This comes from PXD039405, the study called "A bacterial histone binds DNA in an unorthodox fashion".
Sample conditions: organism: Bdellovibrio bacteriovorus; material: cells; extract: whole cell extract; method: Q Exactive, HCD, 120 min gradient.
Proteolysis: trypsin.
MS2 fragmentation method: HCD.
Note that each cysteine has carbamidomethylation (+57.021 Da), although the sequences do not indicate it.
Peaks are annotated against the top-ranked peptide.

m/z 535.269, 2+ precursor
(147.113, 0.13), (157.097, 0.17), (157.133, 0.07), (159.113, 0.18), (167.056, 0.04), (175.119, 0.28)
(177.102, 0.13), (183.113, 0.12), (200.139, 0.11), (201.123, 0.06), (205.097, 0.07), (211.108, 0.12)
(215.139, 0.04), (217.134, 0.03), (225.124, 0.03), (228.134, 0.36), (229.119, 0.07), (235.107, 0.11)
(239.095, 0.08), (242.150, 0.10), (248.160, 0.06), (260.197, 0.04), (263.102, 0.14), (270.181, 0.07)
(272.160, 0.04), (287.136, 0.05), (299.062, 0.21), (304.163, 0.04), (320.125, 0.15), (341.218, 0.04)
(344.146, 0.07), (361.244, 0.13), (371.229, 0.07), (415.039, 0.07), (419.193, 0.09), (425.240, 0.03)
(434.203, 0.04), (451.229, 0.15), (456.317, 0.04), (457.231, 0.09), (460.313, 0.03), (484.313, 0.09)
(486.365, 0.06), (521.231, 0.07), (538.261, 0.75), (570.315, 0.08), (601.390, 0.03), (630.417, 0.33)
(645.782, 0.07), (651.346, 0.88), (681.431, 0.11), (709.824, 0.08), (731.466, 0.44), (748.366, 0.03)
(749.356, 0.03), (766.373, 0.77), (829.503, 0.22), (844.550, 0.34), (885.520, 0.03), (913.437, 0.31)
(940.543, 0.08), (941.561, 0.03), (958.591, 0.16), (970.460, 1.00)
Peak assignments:
175.119	y1
451.229	y3
538.261	y4
651.346	y5
913.437	y7
457.231	y7^2
970.460	y8
157.097	b2
304.163	b3
419.193	b4
766.373	b7
287.136	y2-NH3
434.203	y3-NH3
521.231	y4-NH3
749.356	y6-NH3
748.366	b7-H2O
177.102	internal GF-CO
183.113	internal LS-H2O
201.123	internal LS
205.097	internal GF
229.119	internal DL
235.107	internal SF
263.102	internal FD
320.125	internal GFD
Ranked matches:
  VGFDLSFER (very strong, 99%)
Elemental formula: C49H72N12O15
Calculated monoisotopic mass: 1068.5240 Da
Backbone bonds with an ion: 8 of 8
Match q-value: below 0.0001
Protein match: Uncharacterized protein (B9G79_14155, A0A1Z3NAY0)
Position in protein: 148-156
Measured neutral mass: 1068.523 Da
Order taken from the database: none